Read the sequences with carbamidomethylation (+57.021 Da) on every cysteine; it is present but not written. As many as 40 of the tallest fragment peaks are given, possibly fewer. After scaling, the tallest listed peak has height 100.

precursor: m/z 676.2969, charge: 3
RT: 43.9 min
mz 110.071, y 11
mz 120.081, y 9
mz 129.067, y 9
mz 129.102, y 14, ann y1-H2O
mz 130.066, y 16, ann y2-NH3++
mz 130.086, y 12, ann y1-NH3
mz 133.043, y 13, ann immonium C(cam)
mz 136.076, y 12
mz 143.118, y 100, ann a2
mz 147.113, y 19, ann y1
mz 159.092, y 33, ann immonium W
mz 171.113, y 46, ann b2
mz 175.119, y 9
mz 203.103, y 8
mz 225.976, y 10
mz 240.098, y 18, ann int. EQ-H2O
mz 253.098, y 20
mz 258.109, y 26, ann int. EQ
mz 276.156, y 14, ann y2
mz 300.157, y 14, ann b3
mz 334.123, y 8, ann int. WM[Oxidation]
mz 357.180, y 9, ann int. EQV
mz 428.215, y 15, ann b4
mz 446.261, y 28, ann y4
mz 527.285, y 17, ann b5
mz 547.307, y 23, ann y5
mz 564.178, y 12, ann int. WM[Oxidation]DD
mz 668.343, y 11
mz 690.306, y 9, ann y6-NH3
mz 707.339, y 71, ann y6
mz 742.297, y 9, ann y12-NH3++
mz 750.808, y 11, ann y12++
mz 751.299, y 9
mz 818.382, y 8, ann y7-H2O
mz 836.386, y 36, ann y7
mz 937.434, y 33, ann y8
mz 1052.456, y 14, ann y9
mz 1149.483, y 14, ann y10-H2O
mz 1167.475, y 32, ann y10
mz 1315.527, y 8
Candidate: GLEQVWM[Oxidation]DDTECTGLEK
Confidence: near certain
Calculated mass: 2025.8660 Da | Precursor error: +1.4 ppm | Explained intensity: 85% | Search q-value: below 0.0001 | Neutral mass: 2025.869 Da

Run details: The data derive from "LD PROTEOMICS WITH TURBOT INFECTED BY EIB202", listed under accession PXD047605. Sample source (organism): Scophthalmus maximus. Protease for the digest: trypsin. Mass spectrometer: Q Exactive HF. Fragmentation method: HCD.